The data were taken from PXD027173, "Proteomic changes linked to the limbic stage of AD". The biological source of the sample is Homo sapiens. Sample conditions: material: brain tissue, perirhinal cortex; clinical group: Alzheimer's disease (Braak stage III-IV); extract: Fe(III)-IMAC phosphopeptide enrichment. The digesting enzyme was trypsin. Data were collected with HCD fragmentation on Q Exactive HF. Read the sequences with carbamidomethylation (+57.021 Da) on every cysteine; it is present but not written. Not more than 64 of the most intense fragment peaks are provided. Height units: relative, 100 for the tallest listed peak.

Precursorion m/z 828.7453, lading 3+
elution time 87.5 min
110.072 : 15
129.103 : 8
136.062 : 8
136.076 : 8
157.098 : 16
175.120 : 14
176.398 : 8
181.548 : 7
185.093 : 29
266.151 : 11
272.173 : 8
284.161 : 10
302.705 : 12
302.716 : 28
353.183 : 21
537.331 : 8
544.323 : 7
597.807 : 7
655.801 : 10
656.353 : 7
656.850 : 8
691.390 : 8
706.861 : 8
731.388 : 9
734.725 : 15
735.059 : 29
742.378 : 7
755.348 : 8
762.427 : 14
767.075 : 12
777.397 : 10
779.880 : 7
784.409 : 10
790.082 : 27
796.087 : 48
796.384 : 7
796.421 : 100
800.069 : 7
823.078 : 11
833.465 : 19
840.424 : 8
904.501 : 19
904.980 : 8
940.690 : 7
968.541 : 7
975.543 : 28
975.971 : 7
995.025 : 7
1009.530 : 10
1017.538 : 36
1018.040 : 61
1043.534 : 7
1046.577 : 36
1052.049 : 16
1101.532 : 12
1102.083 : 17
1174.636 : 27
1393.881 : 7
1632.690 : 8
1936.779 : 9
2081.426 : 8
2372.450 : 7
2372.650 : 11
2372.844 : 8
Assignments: 110.072 Imm-H; 157.098 a2; 175.120 y1; 185.093 b2; 266.151 b3-H2O; 284.161 b3; 353.183 b4-H3PO4; 544.323 y4; 655.801 b11^2; 656.353 y12^2; 656.850 y12^2+i; 691.390 y5; 755.348 b13^2; 762.427 y6; 777.397 b15-H3PO4^2; 784.409 y14^2; 796.087 precursor-H3PO4^3; 796.421 precursor-H3PO4^3+i; 833.465 y7; 904.501 y8; 904.980 y16^2; 975.543 y9; 1017.538 y18^2; 1018.040 y18^2+i; 1046.577 y10; 1052.049 y19-H3PO4^2; 1174.636 y11
Top hit: SPVS(ph)PQLQQQHQAAAAAFLQQR - 99%
Modifications: phosphorylation on S4
Molecular formula: C104H167N34O35P
Matched intensity: 61%
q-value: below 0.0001
Source protein: Cytoplasmic polyadenylation element-binding protein 2 (CPEB2, Q7Z5Q1)
Protein's organism: Homo sapiens